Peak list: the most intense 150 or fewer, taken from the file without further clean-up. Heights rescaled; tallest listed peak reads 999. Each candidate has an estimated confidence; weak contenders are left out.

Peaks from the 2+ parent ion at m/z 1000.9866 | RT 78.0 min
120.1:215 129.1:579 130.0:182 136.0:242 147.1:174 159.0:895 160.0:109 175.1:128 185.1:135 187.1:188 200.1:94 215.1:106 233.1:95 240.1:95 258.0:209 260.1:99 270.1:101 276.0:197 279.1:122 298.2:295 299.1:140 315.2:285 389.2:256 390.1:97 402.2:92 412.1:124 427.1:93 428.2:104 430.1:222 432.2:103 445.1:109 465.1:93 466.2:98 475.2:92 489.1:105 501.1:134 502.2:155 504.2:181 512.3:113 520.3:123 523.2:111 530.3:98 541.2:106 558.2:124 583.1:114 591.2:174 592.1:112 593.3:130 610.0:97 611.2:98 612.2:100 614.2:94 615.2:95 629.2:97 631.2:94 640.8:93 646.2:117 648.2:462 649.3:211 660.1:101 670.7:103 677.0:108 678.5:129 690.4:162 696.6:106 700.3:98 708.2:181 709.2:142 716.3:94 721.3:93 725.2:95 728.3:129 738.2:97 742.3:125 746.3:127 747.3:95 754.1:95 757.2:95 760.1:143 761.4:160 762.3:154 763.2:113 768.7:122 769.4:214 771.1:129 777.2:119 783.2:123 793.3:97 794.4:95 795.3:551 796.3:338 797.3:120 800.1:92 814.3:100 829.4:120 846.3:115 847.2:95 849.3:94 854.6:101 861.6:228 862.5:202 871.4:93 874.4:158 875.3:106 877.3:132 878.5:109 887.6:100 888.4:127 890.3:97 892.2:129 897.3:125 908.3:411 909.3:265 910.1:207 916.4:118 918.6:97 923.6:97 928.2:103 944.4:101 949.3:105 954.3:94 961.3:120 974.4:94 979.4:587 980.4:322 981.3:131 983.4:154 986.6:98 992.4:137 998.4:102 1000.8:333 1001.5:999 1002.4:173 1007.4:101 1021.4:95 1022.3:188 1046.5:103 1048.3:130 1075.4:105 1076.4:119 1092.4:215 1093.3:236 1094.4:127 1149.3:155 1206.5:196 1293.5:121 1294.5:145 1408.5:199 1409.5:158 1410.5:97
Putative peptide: YDWKDSNLALFGSDLEK
Conf.: 99%
Mods: none
Elemental formula: C91H133N21O30
Error: +3.0 ppm
Matched intensity: 30%
Bond coverage: 13 of 16
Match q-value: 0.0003
Observed mass: 1999.959 Da
Order not shown by the fragments: Y1-D2, S6-N7, L10-F11
Explained peaks:
- y1, 147.1
- y2, 276.0
- y3, 389.2
- y4, 504.2
- y5, 591.2
- y6, 648.2
- y8, 908.3
- y9, 979.4
- y10, 1092.4
- y12, 1293.5
- b2, 279.1
- b3, 465.1
- b4, 593.3
- b5, 708.2
- b7, 909.3
- b8, 1022.3
- y1-H2O, 129.1
- y2-H2O, 258.0
- y6-NH3, 631.2
- b7-NH3, 892.2
- y7 or b6, 795.3
- b9-H2O or y10-NH3, 1075.4
- b10 or y11, 1206.5
- imm W, 159.0
- y6 isotope, 649.3
- y9 isotope, 980.4

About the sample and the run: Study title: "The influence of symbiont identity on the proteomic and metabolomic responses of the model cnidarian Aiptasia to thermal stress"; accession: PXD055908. The biological material was derived from Exaiptasia diaphana. Proteolysis was carried out with trypsin. Data were collected with HCD fragmentation on Orbitrap Fusion Lumos. Fragment tolerance: 0.5 m/z.